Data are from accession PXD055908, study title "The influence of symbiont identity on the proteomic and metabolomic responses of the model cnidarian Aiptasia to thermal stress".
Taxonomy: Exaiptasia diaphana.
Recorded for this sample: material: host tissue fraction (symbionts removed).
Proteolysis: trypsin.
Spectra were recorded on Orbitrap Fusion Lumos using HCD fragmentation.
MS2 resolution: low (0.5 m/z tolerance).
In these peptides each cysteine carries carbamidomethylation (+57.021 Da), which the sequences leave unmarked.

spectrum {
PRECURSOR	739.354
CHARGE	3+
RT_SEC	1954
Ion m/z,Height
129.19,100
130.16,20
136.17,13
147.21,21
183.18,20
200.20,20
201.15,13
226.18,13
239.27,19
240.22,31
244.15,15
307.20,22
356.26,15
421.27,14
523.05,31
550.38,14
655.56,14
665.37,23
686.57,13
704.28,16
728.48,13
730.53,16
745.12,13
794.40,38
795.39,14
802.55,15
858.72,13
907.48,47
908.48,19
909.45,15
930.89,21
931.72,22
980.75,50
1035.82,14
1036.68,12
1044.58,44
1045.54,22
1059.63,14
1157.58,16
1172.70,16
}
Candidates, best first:
- KQVGSLDTTELHLEDENCK (99%)
Matched intensity: 72% | Bonds covered: 13 of 18
Ions assigned: 147.21 -> y1 | 307.20 -> y2 | 421.27 -> y3 | 550.38 -> y4 | 665.37 -> y5 | 794.40 -> y6 | 907.48 -> y7 | 523.05 -> y8^2 | 1157.58 -> y9 | 745.12 -> y12^2 | 802.55 -> y13^2 | 930.89 -> y16^2 | 980.75 -> y17^2 | 356.26 -> b3 | 728.48 -> b7 | 1059.63 -> b10 | 1172.70 -> b11 | 655.56 -> b12^2 | 239.27 -> b2-18 | 240.22 -> b2-17 | 129.19 -> y1-18 or b2^2 | 1035.82 -> b18^2 or y18-18^2 | 1044.58 -> y8 or y18^2 | 795.39 -> y6 13C | 908.48 -> y7 13C